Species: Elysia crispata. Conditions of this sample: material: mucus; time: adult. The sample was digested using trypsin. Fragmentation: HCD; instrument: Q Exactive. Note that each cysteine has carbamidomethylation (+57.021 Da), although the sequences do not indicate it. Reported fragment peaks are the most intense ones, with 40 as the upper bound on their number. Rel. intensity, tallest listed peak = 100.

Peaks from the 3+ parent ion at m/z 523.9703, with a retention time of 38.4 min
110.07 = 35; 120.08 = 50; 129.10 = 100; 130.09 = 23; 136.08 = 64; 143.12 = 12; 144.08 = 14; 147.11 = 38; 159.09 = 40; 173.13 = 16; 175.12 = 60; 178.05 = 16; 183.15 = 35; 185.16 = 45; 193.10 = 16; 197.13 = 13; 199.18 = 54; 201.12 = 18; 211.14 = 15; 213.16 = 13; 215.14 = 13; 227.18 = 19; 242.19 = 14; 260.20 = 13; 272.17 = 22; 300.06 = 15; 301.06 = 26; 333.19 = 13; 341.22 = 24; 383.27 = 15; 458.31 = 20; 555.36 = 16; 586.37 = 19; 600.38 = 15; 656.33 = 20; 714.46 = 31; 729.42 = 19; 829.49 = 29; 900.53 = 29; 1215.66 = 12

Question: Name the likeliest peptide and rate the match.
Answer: ILQDSLADKQGLLR - 99%

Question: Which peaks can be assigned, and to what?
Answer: 175.12 is y1, 199.18 is a2, 227.18 is b2, 458.31 is y4, 586.37 is y5, 714.46 is y6, 829.49 is y7, 900.53 is y8, 1215.66 is y11

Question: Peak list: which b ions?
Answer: b2.

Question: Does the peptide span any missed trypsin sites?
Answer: Cleavage was missed after K9, for a total of 1.